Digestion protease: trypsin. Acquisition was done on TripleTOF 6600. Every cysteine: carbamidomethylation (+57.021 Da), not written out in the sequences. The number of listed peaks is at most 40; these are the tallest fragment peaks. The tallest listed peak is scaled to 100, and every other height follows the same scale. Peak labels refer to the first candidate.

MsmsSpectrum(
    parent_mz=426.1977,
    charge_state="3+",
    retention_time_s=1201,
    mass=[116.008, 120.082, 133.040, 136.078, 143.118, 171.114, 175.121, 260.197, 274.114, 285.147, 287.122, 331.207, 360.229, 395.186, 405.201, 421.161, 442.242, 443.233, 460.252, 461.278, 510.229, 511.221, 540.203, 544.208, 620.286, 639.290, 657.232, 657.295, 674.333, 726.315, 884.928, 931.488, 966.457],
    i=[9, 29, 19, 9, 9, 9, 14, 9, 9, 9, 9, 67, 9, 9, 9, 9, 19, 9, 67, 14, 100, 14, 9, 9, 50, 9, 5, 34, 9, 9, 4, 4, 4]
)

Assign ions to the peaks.
175.121 y1 +R, 331.207 y3 +GV, 460.252 y4 +E, 620.286 y5 +C, 510.229 b5, 657.295 b6 +F, 442.242 y4-H2O, 443.233 y4-NH3, 639.290 b6-H2O, 120.082 imm(F)

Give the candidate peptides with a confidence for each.
HISGDFCEGVR (high)